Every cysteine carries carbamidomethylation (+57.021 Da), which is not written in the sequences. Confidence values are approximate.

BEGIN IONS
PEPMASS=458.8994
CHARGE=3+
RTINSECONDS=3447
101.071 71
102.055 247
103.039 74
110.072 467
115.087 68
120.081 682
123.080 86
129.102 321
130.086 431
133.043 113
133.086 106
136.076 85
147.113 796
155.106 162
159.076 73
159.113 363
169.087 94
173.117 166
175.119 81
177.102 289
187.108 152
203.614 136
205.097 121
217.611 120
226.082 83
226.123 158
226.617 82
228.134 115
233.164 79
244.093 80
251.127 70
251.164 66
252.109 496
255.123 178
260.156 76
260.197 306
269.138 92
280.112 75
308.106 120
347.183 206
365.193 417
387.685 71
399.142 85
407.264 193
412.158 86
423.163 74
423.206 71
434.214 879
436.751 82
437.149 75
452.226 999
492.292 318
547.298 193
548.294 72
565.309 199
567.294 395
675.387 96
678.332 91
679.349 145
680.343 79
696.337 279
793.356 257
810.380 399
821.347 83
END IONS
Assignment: HNLSLNECFIK
Assignment confidence: very strong
Modified residues: only the fixed ones; Elemental formula: C60H95N17O18S; Precursor error: +0.1 ppm; Bonds covered: 9 of 10
Peak annotations: [(102.055, "E immonium"), (110.072, "H immonium"), (120.081, "F immonium"), (129.102, "y1-H2O"), (130.086, "y1-NH3"), (133.043, "C(cam) immonium"), (147.113, "y1"), (217.611, "b4-H2O++"), (226.082, "int. NE-H2O"), (226.617, "b4++"), (228.134, "int. NL"), (244.093, "int. NE"), (252.109, "b2"), (260.197, "y2"), (280.112, "int. CF-CO"), (308.106, "int. CF"), (347.183, "b3-H2O"), (365.193, "b3"), (407.264, "y3"), (434.214, "b4-H2O"), (437.149, "int. ECF"), (452.226, "b4"), (547.298, "b5-H2O"), (565.309, "b5"), (567.294, "y4"), (678.332, "y5-H2O"), (679.349, "b6"), (696.337, "y5"), (793.356, "y6-NH3"), (810.380, "y6")]

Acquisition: The origin of the sample is Homo sapiens. Sample details: strain: U2OS; treatment: hydroxyurea; time: 24 h; extract: His10-SUMO-2 conjugate purification (denaturing). The proteins had been digested by trypsin. Fragmentation was done with HCD.